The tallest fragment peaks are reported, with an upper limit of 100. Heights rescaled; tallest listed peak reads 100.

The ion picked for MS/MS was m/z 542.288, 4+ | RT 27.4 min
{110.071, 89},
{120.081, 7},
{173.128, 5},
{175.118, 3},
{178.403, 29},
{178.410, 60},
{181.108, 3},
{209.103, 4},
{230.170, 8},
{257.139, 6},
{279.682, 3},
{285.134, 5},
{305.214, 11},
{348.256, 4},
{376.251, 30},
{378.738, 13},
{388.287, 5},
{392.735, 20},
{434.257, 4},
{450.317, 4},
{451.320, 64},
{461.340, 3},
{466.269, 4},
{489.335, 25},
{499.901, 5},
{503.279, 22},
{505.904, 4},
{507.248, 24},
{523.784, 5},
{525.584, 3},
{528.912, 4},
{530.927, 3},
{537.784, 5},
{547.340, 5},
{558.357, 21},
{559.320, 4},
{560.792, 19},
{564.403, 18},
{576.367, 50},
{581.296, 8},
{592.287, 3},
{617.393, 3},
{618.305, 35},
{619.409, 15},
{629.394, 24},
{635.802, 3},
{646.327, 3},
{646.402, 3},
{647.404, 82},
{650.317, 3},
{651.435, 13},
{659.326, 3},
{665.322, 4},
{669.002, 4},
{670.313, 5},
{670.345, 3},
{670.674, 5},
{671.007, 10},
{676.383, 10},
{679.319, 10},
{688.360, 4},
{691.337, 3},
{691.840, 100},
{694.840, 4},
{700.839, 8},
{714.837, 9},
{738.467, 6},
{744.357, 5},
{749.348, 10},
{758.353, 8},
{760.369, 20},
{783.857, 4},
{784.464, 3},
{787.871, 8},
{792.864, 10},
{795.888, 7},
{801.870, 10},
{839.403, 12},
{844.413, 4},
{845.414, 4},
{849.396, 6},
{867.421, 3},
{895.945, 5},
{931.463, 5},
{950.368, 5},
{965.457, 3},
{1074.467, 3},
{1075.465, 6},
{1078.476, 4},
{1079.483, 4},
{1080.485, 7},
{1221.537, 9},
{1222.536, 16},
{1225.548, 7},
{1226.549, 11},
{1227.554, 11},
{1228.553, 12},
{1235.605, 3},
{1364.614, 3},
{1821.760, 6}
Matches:
#1 (tmtpro)-AISAHFDDSSASSLK(tmtpro) + a sodium ion in place of a proton (+21.982 Da) (site open), 0.90
Neutral mass: 2165.123 Da
Labelled peaks: 451.320 [y1], 564.403 [y2], 651.435 [y3], 738.467 [y4], 560.792 [y8 2+], 1235.605 [y9], 618.305 [y9 2+], 691.840 [y10 2+], 760.369 [y11 2+], 507.248 [y11 3+], 795.888 [y12 2+], 530.927 [y12 3+], 839.403 [y13 2+], 895.945 [y14 2+], 376.251 [b1], 489.335 [b2], 576.367 [b3], 647.404 [b4], 784.464 [b5], 392.735 [b5 2+], 466.269 [b6 2+], 523.784 [b7 2+], 592.287 [b8 2+], 635.802 [b9 2+], 679.319 [b10 2+], 714.837 [b11 2+], 758.353 [b12 2+], 801.870 [b13 2+], 558.357 [b3-H2O], 629.394 [b4-H2O], 670.313 [b10-H2O 2+], 749.348 [b12-H2O 2+], 792.864 [b13-H2O 2+], 348.256 [a1], 461.340 [a2], 619.409 [a4], 537.784 [precursor-H2O 4+], 181.108 [internal-AH-CO], 209.103 [internal-AH], 257.139 [internal-HF-CO], 285.134 [internal-HF], 110.071 [immonium H], 120.081 [immonium F], 305.214 [intact tag]

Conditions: Species of origin: Homo sapiens. Digestion of the proteins employed trypsin. The fragmentation method was HCD, and the measurements were made on Orbitrap Fusion Lumos.